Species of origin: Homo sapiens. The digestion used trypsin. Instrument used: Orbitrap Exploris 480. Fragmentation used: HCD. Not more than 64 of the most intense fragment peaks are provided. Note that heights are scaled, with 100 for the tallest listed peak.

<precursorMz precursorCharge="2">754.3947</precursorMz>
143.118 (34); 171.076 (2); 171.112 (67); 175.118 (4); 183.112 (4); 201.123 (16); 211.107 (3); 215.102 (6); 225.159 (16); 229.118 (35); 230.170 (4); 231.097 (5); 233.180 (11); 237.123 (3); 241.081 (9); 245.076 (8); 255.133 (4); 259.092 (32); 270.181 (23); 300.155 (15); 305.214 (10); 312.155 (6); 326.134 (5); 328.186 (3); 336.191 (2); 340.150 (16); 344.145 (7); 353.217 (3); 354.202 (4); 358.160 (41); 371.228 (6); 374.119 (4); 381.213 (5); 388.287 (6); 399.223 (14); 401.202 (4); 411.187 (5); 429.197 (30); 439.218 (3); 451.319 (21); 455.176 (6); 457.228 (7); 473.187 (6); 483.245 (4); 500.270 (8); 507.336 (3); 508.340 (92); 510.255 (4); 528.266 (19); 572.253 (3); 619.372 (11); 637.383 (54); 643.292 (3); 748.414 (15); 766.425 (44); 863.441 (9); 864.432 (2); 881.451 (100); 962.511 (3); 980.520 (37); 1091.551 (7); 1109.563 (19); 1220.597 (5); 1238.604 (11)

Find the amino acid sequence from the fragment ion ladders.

The uncharged mass of the precursor at m/z 754.3947 (2+) is 1506.775 Da.

y fragments, read from the C-terminus, starting with one water and one proton (19.018):
y1 451.319: +432.301 = K(+304.21)
y2 508.340: +57.021 = G
y3 637.383: +129.043 = E
y4 766.425: +129.042 = E
y5 881.451: +115.026 = D
y6 980.520: +99.069 = V
y7 1109.563: +129.043 = E
y8 1238.604: +129.041 = E
Mass difference, last y ion to MH+: 269.18 = possibly L/I + R (order not shown)

b ions read from the N-terminal end; the starting point is a proton (1.007):
b2 171.112: +170.105 = possibly A + V, or G + L/I (order not shown)
b3 270.181: +99.069 = V
b4 399.223: +129.042 = E
b5 528.266: +129.043 = E

The steps fix <170.105>VEEVDEEGK[TMTpro], where a mass stands for residues that they leave open.

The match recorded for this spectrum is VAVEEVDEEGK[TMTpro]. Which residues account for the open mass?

VA weighs 170.106, for the gap of 170.105.
Peptide mass: 1506.774 Da (calculated).

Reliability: 99%
Peak labels: {"143.118": "a2", "171.112": "b2", "201.123": "internal VE-CO", "211.107": "internal VE-H2O", "215.102": "internal VD", "229.118": "internal VE", "231.097": "internal EE-CO", "241.081": "internal EE-H2O", "245.076": "internal DE", "259.092": "internal EE", "270.181": "b3", "300.155": "internal AVE", "305.214": "tag ion", "326.134": "internal EVD-H2O", "340.150": "internal VEE-H2O", "344.145": "internal EVD", "358.160": "internal VEE", "371.228": "a4", "374.119": "internal DEE", "381.213": "b4-H2O", "399.223": "b4", "429.197": "internal AVEE", "451.319": "y1", "457.228": "internal VEEV", "473.187": "internal EEVD", "500.270": "a5", "508.340": "y2", "510.255": "b5-H2O", "528.266": "b5", "619.372": "y3-H2O", "637.383": "y3", "748.414": "y4-H2O", "766.425": "y4", "863.441": "y5-H2O", "864.432": "y5-NH3", "881.451": "y5", "962.511": "y6-H2O", "980.520": "y6", "1091.551": "y7-H2O", "1109.563": "y7", "1220.597": "y8-H2O", "1238.604": "y8"}